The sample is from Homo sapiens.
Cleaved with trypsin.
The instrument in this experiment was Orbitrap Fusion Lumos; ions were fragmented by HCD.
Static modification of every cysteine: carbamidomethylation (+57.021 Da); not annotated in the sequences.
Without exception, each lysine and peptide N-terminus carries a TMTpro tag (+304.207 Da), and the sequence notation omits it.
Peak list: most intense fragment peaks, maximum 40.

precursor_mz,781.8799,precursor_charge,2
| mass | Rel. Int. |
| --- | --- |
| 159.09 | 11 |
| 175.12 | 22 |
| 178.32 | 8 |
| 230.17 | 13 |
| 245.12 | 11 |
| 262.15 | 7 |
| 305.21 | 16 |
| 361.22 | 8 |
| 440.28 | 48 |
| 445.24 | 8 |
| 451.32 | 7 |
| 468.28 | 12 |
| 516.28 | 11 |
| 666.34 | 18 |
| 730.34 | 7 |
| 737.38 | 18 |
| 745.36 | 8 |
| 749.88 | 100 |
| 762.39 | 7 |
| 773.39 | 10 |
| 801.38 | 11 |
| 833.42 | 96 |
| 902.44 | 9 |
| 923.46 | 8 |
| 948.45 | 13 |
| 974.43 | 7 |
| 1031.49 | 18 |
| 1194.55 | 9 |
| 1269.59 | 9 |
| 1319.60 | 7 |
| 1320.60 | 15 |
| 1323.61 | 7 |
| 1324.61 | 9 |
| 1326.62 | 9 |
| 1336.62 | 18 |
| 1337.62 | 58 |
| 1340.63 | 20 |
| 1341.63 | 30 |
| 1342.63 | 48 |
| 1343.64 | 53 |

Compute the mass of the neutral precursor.
1561.745 Da, i.e. (m/z − 1.00728) × 2.

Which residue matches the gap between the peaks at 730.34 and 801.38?
A difference of 71.04 is observed; it matches alanine (A), residue mass 71.04.

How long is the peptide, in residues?
Its length is 10 residues.

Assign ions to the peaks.
159.09 imm. W; 175.12 y1; 245.12 y2-17; 262.15 y2; 305.21 intact tag; 361.22 y3; 440.28 a1; 445.24 y4-17; 468.28 b1; 666.34 b3-64; 730.34 b3; 737.38 b4-64; 745.36 y6-17; 749.88 prec-64^2; 762.39 y6; 801.38 b4; 833.42 y7; 923.46 b5-64; 948.45 y8; 1031.49 y9-64

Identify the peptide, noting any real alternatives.
YM[Oxidation]DAWNTVSR
Est. probability: 99%

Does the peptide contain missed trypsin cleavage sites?
No, none.

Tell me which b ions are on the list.
b1, b3 and b4.

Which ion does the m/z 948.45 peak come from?
m/z 948.45 is labelled y8, which refers to the last 8 residues (DAWNTVSR), charge 1+.